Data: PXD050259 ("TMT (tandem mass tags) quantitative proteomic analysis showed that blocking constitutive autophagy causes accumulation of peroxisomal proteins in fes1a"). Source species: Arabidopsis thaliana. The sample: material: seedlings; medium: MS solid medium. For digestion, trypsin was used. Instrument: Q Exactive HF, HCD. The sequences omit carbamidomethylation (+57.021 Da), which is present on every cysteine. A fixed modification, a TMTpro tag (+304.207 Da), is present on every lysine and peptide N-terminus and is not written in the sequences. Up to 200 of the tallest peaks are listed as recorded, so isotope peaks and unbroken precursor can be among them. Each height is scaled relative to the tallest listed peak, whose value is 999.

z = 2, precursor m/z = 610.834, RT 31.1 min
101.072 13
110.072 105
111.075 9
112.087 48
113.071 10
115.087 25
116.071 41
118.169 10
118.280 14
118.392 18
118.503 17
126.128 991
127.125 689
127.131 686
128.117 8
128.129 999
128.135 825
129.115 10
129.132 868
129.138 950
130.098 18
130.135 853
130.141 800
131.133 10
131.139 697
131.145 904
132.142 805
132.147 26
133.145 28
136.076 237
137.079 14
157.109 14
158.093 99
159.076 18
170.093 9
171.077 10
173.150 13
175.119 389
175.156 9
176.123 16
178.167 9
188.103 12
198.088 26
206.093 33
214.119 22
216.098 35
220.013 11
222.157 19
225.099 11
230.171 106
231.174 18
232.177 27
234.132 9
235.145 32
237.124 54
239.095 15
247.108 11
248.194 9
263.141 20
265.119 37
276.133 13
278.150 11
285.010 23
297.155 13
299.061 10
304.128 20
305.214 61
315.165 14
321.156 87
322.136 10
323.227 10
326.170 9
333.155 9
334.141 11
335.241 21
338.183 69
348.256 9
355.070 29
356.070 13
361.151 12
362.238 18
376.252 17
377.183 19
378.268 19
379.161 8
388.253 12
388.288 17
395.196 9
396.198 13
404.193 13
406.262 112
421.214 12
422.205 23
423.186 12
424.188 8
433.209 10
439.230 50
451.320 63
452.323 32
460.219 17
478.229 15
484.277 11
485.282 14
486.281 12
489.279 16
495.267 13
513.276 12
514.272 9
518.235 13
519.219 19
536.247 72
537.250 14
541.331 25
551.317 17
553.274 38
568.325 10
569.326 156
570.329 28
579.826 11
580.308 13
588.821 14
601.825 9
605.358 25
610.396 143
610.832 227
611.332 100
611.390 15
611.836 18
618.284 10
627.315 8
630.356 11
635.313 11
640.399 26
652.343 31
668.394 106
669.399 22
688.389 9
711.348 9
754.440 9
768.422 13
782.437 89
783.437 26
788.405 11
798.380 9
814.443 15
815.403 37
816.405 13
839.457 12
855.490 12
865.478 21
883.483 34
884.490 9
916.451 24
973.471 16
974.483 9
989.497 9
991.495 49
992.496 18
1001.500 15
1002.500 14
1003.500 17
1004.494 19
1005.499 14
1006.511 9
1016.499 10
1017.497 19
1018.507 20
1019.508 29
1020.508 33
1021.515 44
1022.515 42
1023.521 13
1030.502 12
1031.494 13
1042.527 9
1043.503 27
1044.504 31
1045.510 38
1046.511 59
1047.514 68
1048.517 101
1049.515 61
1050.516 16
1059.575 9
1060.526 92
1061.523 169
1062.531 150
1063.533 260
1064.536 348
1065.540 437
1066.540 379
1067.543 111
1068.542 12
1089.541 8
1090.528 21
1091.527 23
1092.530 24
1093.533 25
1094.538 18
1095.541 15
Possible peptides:
* TYVNTYR	0.99
Molecular formula: C49[13C]7H86N12[15N]2O16
Calculated monoisotopic mass: 1219.6522 Da
Intensity explained: 73%
Bond coverage: 6 of 6
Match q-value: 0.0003
Precursor neutral mass: 1219.653 Da
Peak labels: imm(R-17) at 112.09; reporter at 126.13; reporter at 127.13; reporter at 127.13; reporter at 128.13; reporter at 128.14; imm(R) at 129.12; reporter at 129.13; reporter at 129.14; reporter at 130.14; reporter at 130.14; reporter at 131.13; reporter at 131.14; reporter at 131.15; reporter at 132.14; reporter at 132.15; reporter at 133.15; imm(Y) at 136.08; imm(Y) M+1 at 137.08; y1-18 at 157.11; y1-17 at 158.09; y1 at 175.12; y1 M+1 at 176.12; VNT-18 internal at 297.16; whole tag at 305.21; VNT internal at 315.17; y2-17 at 321.16; y2 at 338.18; NTY-18 internal at 361.15; YVN internal at 377.18; a1 at 378.27; NTY internal at 379.16; b1 at 406.26; y3-17 at 422.21; y3 at 439.23; YVNT internal at 478.23; y4-17 at 536.25; y4-17 M+1 at 537.25; a2 at 541.33; b2-18 at 551.32; y4 at 553.27; b2 at 569.33; b2 M+1 at 570.33; precursor-18^2+ at 601.83; precursor^2+ at 610.83; precursor^2+ M+1 at 611.33; precursor^2+ M+2 at 611.84; y5-17 at 635.31; a3 at 640.40; y5 at 652.34; b3 at 668.39; b3 M+1 at 669.40; a4 at 754.44; b4 at 782.44; b4 M+1 at 783.44; y6-17 at 798.38; y6 at 815.40; y6 M+1 at 816.41; a5 at 855.49; b5-18 at 865.48; b5 at 883.48; b5 M+1 at 884.49